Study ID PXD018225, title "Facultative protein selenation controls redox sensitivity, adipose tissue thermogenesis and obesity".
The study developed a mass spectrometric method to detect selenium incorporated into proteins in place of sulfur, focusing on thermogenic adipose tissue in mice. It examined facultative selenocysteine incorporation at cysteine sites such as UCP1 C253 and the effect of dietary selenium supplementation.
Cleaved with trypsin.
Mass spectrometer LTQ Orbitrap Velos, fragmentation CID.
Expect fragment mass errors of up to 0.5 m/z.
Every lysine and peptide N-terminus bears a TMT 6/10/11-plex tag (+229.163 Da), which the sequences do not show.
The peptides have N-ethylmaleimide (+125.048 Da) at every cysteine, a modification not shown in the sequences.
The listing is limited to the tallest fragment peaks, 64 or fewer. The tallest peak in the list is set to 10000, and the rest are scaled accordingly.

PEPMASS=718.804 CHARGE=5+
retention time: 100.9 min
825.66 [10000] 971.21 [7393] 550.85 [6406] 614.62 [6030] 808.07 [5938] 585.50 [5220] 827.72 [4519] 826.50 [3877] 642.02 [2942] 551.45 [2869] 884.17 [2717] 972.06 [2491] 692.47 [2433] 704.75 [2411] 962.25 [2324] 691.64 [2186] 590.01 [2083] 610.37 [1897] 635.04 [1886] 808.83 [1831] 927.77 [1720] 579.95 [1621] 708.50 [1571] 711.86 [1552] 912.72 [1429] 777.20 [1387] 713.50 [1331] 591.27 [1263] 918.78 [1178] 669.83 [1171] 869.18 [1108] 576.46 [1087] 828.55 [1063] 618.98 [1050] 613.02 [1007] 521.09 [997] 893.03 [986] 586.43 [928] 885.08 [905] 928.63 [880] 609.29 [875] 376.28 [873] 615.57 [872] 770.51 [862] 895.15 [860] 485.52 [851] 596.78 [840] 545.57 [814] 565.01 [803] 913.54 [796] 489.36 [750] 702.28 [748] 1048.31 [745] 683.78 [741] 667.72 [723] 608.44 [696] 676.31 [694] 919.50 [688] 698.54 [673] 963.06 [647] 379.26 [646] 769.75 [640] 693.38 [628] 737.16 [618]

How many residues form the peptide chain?
The peptide is 27 residues long.

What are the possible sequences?
1) LEGEIKVPDVDISSPGINVEAPDIHMK (near certain, 99%)

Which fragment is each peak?
376.28	y1
379.26	y4 2+
485.52	y6 2+
585.50	y8 2+
635.04	y9 2+
825.66	y13 2+
550.85	y13 3+
869.18	y14 2+
912.72	y15 2+
565.01	b6 2+
614.62	b7 2+
827.72	b11 2+
884.17	b12 2+
927.77	b13 2+
971.21	b14 2+
1048.31	b16 2+
489.36	y2-H2O

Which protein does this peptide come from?
AHNAK nucleoprotein (Ahnak, E9Q616), residues 4893 to 4919.